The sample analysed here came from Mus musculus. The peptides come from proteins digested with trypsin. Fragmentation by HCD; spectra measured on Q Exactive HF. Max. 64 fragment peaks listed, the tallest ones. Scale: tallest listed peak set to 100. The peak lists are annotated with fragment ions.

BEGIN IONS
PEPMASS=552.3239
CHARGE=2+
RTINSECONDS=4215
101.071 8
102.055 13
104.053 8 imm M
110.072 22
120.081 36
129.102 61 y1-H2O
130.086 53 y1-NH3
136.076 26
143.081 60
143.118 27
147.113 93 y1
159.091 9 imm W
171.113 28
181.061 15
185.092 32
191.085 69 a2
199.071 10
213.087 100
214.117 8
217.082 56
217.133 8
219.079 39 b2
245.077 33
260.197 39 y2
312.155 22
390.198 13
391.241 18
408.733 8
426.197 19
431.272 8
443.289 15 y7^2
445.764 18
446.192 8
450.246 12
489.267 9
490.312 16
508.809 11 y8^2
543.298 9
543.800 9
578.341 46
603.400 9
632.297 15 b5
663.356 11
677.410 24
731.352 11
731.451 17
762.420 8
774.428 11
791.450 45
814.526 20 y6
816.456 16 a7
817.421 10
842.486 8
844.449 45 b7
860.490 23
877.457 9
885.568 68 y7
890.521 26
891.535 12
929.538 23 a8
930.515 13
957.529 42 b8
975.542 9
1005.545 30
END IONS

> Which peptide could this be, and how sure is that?
SMAWRVLLK, 99%